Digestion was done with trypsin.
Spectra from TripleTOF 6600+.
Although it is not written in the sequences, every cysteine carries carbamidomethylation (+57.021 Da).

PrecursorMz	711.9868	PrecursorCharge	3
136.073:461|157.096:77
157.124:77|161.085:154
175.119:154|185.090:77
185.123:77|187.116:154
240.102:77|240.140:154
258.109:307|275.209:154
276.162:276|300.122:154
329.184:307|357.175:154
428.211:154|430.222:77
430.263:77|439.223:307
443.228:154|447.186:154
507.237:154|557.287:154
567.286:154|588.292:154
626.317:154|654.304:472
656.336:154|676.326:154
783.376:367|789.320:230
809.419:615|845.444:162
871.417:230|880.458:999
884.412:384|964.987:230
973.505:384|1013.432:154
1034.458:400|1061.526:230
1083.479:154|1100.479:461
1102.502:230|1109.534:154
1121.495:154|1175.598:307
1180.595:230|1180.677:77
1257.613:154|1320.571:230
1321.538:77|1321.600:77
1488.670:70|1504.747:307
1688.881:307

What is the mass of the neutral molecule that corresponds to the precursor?
(m/z − 1.00728) × 3 = 2132.939 Da.

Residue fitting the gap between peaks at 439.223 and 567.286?
Here the gap is 128.063, a match for glutamine (Q) with its residue mass of 128.059.

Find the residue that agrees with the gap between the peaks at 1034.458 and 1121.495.
They sit 87.037 apart, and that matches serine (S) (residue mass 87.032).

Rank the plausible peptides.
QLLSDPCGYSETESQYTR, 99%

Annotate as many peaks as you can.
175.119 is y1, 276.162 is y2, 439.223 is y3, 507.237 is y8^2+, 557.287 is b5, 567.286 is y4, 783.376 is y6, 789.320 is y13^2+, 884.412 is y7, 1034.458 is b9, 1083.479 is y9-17, 1100.479 is y9, 1121.495 is b10, 1320.571 is y11

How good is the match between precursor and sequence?
With a calculated m/z of 711.9846, the error comes to +3.0 ppm.